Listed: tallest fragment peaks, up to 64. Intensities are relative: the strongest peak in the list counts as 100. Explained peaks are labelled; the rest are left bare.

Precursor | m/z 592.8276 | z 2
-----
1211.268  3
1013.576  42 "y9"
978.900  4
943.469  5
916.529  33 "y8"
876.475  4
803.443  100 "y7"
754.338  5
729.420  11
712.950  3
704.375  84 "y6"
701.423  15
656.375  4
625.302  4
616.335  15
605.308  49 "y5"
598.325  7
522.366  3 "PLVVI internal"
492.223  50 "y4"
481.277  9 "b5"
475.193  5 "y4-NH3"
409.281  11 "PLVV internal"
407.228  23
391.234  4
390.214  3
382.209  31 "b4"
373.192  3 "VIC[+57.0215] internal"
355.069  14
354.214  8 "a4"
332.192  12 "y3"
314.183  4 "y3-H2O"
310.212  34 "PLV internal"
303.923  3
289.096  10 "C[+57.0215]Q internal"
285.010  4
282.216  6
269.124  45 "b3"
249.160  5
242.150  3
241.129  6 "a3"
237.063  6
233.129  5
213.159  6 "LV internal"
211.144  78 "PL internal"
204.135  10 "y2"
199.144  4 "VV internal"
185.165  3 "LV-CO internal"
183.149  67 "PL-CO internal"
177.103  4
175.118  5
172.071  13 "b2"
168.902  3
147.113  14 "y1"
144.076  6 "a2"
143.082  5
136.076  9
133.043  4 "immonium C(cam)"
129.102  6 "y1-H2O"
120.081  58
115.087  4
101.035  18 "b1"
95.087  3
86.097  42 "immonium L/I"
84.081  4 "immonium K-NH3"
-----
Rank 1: [+43.0058]-GAPLVVIC[+57.0215]QGK (0.90)
Monoisotopic mass: 1183.6383 Da | Precursor mass error: +2.0 ppm | Share of listed intensity explained: 77% | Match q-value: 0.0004 | Protein match: Dihydropyrimidinase-related protein 3 (Dpysl3, Q62952) | Position in protein: 441-451 | Residues whose order the peaks leave open: none

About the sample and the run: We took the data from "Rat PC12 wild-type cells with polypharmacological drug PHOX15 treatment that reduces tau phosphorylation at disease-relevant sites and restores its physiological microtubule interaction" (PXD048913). Taxon: Rattus norvegicus. The peptides come from proteins digested with trypsin. Acquisition was done on Q Exactive.